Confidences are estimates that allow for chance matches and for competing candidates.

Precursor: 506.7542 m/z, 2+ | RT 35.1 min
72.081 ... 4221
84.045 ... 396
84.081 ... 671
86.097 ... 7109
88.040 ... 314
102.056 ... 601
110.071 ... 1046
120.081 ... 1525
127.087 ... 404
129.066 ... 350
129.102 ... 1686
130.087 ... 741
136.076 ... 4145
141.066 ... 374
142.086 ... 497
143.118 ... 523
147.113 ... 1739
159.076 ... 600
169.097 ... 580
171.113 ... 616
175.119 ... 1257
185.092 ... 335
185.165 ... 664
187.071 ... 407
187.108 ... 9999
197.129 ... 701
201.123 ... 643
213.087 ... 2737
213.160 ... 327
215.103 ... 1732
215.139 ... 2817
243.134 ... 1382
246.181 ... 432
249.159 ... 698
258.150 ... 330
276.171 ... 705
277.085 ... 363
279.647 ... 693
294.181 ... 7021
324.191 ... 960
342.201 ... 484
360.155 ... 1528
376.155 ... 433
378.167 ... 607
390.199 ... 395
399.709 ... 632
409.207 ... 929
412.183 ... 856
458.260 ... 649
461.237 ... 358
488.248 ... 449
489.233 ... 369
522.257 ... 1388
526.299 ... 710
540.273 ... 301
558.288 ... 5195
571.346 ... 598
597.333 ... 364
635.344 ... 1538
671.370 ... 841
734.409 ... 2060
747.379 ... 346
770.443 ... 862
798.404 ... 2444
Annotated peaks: 147.113 y(1) +K | 246.181 y(2) +V | 522.257 y(4) +M(+15.99)E | 635.344 y(5) +L | 798.404 y(6) +Y | 399.709 y(6)^2 | 215.103 b(2) +DV | 378.167 b(3) +Y | 129.102 y(1)-H2O | 130.087 y(1)-NH3 | 458.260 y(4)-CH4SO | 571.346 y(5)-CH4SO | 734.409 y(6)-CH4SO | 360.155 b(3)-H2O | 88.040 a(1) | 187.108 a(2) | 277.085 internal M(+15.99)E | 376.155 internal M(+15.99)EV | 72.081 V immonium | 84.045 E-H2O immonium | 84.081 K-NH3 immonium | 86.097 L/I immonium | 102.056 E immonium | 136.076 Y immonium
Likeliest peptide: DVYLM(+15.99)EVK
Certainty: secure, 99%
Mods: oxidation on M5; Monoisotopic mass: 1011.4947 Da; Intensity explained: 53%; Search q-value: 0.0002; Source protein: Amino acid/amide ABC transporter substrate-binding protein, HAAT family (Pden_1717, A1B2S0); Neutral mass: 1011.494 Da; Order taken from the database: D1-V2, M5-E6
Likely interfering peptide: EIVIPAGADK/2 at m/z 506.79, with 243.134 b(2) | 342.201 b(3) | 390.199 y(4) | 461.237 y(5) | 558.288 y(6) | 671.370 y(7) | 770.443 y(8)

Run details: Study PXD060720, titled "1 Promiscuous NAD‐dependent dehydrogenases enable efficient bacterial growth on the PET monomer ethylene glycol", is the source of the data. Source organism: Paracoccus denitrificans SD1. Digestion protease: trypsin. Data were collected with HCD fragmentation on Orbitrap Exploris 480.